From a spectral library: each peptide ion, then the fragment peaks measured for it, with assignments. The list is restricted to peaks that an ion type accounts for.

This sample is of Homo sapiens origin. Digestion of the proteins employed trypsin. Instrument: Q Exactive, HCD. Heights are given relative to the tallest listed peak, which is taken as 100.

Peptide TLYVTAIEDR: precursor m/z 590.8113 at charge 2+
102.056 4 imm. E
136.076 53 imm. Y
173.129 46 internal-VT-CO
175.120 55 y1
183.114 4 internal-VT-H2O
187.145 100 a2
201.124 35 internal-VT
215.140 52 b2
235.145 20 internal-YV-CO
243.136 4 internal-IE
263.140 3 internal-YV
290.148 7 y2
378.204 14 b3
419.191 4 y3
532.271 11 y4
603.312 15 y5
704.359 60 y6
803.429 33 y7
966.492 62 y8
How sure: 90%

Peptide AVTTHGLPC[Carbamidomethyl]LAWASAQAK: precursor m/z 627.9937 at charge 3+
101.072 10 imm. Q
110.072 32 imm. H
129.103 51 y1-H2O
143.118 57 a2
147.113 30 y1
159.077 18 internal-AS
159.092 85 imm. W
171.113 17 b2
218.151 23 y2
244.166 100 a3
287.135 10 internal-SAQ
308.173 9 internal-HGL
372.688 19 y7-NH3²⁺
417.246 10 y4
469.228 17 b9²⁺
504.280 58 y5
510.268 24 b5
567.289 23 b6
575.315 92 y6
652.382 11 a7
680.378 75 b7
761.396 86 y7
832.436 39 y8
937.459 33 b9
945.517 9 y9
1121.577 24 b11
How sure: 99%

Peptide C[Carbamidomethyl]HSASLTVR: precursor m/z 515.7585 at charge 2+
110.072 20 imm. H
133.043 4 a1
158.093 2 y1-NH3
173.129 2 internal-SL-CO
175.119 15 y1
201.124 2 internal-SL
207.088 6 internal-HS-H2O
225.099 3 internal-HS
257.161 3 y2-NH3
270.102 10 a2
274.188 2 y2
280.086 4 b2-H2O
298.097 58 b2
358.209 3 y3-NH3
367.119 3 b3-H2O
375.236 4 y3
385.129 7 b3
426.739 13 y8-H2O²⁺
435.744 19 y8²⁺
438.155 2 b4-H2O
488.319 4 y4
506.754 18 prec-H2O²⁺
507.249 19 prec-NH3²⁺
575.352 15 y5
646.389 30 y6
715.411 11 y7-H2O
733.421 100 y7
739.319 2 b7-H2O
870.481 2 y8
How sure: 99%

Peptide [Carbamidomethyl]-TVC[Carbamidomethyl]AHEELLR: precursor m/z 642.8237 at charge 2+
110.072 10 imm. H
131.082 31 a1
133.043 4 imm. C(cam)
158.093 19 y1-NH3
175.120 14 y1
204.080 2 internal-C[Carbamidomethyl]A-CO
230.151 88 a2
232.076 2 internal-C[Carbamidomethyl]A
232.112 1 internal-VC[Carbamidomethyl]-CO
240.135 5 b2-H2O
258.146 23 b2
260.106 1 internal-VC[Carbamidomethyl]
267.110 1 internal-HE
271.177 1 y2-NH3
288.203 3 y2
369.137 3 internal-C[Carbamidomethyl]AH
398.720 8 y6²⁺
401.289 8 y3
418.177 7 b3
434.240 3 y7²⁺
498.180 2 internal-C[Carbamidomethyl]AHE
505.251 3 y8-H2O²⁺
505.745 4 y8-NH3²⁺
514.256 23 y8²⁺
530.333 10 y4
563.789 9 y9²⁺
626.277 1 b5
633.821 5 prec-H2O²⁺
634.313 4 prec-NH3²⁺
659.375 17 y5
755.315 1 b6
796.433 32 y6
867.472 33 y7
884.359 3 b7
997.435 1 b8
1010.480 9 y8-NH3
1027.502 100 y8
1126.567 9 y9
How sure: 85%